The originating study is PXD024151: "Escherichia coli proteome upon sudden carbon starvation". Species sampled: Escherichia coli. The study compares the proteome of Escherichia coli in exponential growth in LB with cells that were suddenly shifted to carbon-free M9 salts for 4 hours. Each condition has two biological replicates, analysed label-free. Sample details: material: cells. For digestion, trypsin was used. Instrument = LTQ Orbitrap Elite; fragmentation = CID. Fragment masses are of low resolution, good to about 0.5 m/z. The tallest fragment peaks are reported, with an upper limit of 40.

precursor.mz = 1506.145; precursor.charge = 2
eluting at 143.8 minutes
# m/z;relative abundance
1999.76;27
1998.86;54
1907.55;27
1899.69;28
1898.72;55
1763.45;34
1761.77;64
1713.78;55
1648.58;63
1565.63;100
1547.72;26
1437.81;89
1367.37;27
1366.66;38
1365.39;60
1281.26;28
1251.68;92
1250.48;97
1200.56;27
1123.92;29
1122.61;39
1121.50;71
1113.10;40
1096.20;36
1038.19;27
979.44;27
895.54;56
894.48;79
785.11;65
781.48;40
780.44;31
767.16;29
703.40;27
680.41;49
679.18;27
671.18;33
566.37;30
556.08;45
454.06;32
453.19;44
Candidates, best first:
* GGPDGGDGGDGGDVWM(ox)EADENLNTLIDYR | 90%
Mods: oxidation on M16
Monoisotopic mass: 3010.2523 Da
Share of listed intensity explained: 54%
Protein: GTPase Obg (obg, Q8X9K7)
Measured neutral mass: 3010.275 Da
Order not shown by the fragments: G1-D7, G8-D10, G11-V14, W15-M16, E17-A18, N21-L22, D27-R29
Annotation: y3 at 453.19; b7 at 556.08; y4 at 566.37; y5 at 679.18; b10-18 at 767.16; y6 at 780.44; b10 at 785.11; y7 at 894.48; y7 13C at 895.54; y9 at 1121.50; y9 13C at 1122.61; y10 at 1250.48; y10 13C at 1251.68; b15-18 at 1281.26; y11 at 1365.39; y13-18 at 1547.72; y13 at 1565.63; y15 at 1898.72; y15 13C at 1899.69